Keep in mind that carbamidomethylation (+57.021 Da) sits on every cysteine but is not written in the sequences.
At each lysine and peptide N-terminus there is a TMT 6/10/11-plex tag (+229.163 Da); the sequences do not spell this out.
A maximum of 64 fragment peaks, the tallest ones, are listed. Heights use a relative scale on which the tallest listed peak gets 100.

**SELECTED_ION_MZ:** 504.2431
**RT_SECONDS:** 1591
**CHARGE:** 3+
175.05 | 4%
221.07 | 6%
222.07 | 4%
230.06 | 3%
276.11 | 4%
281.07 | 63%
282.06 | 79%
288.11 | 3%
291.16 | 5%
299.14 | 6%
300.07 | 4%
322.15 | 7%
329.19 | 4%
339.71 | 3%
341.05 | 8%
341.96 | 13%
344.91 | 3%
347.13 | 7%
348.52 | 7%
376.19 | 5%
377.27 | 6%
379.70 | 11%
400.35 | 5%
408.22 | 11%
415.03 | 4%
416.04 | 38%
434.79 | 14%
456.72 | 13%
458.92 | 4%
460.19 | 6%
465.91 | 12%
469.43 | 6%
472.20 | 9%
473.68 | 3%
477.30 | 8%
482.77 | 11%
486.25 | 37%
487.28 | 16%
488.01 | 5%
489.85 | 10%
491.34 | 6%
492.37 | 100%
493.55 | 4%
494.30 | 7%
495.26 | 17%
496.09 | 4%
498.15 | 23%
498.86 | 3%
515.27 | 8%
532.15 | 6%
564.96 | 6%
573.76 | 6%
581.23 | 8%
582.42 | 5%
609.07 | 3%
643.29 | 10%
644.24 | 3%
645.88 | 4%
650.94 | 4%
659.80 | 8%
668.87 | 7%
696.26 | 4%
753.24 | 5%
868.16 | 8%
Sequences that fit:
- VADQDGDSM[Oxidation]ATR | 99%
Mods: oxidation on M9
Theoretical neutral mass: 1509.6932 Da
Mass error: +9.4 ppm
Matched intensity: 23%
Bond coverage: 10 of 11
Protein: Reticulocalbin-3 (RCN3, Q96D15)
Residues: 174-185
Protein's organism: Homo sapiens
Neutral mass: 1509.707 Da
Stretches of unproven order: V1-A2
Peak labels:
* 434.79 = y8++
* 456.72 = b7-H2O++
* 465.91 = b7++
* 379.70 = b5++
* 408.22 = b6++
* 489.85 = y9-H2O++
* 643.29 = b4
* 868.16 = y8
* 477.30 = y4-NH3
* 515.27 = b3
* 581.23 = y5
* 659.80 = b11-H2O++
* 494.30 = y4
* 347.13 = y3
* 377.27 = y7++
* 753.24 = y7
* 400.35 = b2
* 696.26 = y6
* 276.11 = y2
* 175.05 = y1
* 644.24 = b4 iso1

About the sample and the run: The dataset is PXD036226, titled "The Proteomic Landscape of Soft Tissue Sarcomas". Derived from Homo sapiens. Experimental condition: material: formalin-fixed paraffin-embedded tumour tissue; clinical group: soft tissue sarcoma; mixed: 10 sarcoma patient samples plus pooled reference; fraction: high-pH fraction 04. The enzyme used for digestion was trypsin. Spectra from Orbitrap Fusion Lumos, fragmentation method CID. Fragments were measured at unit resolution, so match them within 0.5 m/z.